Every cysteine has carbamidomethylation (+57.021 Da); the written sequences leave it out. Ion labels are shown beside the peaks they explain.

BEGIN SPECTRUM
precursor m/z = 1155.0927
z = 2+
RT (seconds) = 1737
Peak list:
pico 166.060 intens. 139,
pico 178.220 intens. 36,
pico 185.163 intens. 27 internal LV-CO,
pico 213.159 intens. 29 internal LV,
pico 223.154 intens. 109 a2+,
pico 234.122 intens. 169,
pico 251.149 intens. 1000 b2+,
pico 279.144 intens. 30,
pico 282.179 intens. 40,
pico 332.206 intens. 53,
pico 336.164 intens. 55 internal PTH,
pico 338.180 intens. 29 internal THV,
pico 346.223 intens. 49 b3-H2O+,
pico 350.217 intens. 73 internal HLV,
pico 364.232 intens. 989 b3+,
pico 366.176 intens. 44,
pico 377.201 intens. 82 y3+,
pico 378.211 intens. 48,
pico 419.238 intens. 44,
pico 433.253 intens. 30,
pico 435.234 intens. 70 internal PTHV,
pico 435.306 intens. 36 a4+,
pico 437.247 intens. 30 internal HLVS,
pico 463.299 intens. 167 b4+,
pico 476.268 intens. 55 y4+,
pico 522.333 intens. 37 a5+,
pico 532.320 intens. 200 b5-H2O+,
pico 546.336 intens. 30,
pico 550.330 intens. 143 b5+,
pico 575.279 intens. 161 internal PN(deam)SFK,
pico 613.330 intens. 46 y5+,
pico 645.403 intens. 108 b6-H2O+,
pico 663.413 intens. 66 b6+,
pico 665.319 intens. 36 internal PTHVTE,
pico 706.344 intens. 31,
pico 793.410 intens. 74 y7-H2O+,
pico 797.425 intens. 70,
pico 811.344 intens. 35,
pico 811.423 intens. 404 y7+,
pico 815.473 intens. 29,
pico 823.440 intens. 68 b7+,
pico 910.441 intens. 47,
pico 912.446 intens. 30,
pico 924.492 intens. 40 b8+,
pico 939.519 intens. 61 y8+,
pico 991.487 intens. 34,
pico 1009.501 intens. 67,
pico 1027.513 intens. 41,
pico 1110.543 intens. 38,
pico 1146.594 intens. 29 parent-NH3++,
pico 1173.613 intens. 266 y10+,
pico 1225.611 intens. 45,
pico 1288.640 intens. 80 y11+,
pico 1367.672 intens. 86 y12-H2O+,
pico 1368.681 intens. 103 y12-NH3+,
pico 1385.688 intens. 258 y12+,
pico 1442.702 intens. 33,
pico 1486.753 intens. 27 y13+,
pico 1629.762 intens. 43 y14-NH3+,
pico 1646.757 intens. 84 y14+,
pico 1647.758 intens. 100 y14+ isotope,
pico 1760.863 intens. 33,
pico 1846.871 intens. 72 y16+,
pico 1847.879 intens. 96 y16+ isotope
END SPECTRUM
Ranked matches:
- IHLVSICTPN(deam)SFKPTHVTEK (99%)
Modifications: deamidation on N10; Molecular formula: C103H165N27O31S; Monoisotopic mass: 2308.1886 Da; Mass error: -7.7 ppm; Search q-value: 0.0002; Protein match: UspA domain protein (Fjoh_1627, A5FJF6); Residues: 180-199

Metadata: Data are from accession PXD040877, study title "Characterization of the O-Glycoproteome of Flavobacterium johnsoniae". Organism(s): Flavobacterium johnsoniae UW101. Experimental condition: strain: UW101; material: soluble fraction; extract: SDS-PAGE gel bands, trypsin digest. Proteins were cut into peptides with trypsin. The data come from Orbitrap Fusion Lumos.